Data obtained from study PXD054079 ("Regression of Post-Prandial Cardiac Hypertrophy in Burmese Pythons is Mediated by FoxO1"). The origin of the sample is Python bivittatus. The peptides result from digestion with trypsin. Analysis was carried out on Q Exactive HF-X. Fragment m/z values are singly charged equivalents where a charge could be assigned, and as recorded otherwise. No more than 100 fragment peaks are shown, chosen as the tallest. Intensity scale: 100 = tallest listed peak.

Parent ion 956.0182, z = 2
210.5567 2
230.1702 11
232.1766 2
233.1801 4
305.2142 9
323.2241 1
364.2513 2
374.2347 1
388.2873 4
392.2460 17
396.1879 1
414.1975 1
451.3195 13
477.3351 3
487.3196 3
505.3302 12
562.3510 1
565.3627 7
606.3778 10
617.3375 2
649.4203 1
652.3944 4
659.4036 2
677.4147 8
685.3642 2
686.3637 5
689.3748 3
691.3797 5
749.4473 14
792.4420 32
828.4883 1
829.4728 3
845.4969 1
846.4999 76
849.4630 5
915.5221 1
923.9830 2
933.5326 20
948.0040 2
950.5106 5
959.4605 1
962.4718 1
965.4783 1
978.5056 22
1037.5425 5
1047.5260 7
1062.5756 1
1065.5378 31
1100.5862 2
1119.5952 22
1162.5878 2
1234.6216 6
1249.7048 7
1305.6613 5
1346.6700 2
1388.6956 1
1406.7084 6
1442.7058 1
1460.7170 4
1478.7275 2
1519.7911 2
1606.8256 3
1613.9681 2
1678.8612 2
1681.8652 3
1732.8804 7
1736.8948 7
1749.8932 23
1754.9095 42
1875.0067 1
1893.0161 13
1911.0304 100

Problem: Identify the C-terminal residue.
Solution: Lysine [K].

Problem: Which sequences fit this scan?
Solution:
* [+304.2071]-SITADGESPPSNK[+304.2071] (confidence 0.99)

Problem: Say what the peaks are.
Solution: cleaved tag = 305.21, a1 = 364.25, b1 = 392.25, internal-PPSN = 396.19, y1 = 451.32, a2 = 477.34, b2-H2O = 487.32, b2 = 505.33, y2 = 565.36, b3 = 606.38, a4 = 649.42, y3 = 652.39, b4-H2O = 659.40, b4 = 677.41, y4 = 749.45, b5 = 792.44, y5-H2O = 828.49, y5-NH3 = 829.47, y5 = 846.50, b6 = 849.46, y6-H2O = 915.52, y6 = 933.53, a7 = 950.51, b7 = 978.51, a8 = 1037.54, b8-H2O = 1047.53, y7 = 1062.58, b8 = 1065.54, y8 = 1119.60, b9 = 1162.59, y9 = 1234.62, y10 = 1305.66, b11 = 1346.67, y11-H2O = 1388.70, y11 = 1406.71, b12-H2O = 1442.71, b12 = 1460.72, y12 = 1519.79, parent = 1911.03

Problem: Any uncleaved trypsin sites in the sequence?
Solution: Count: 0.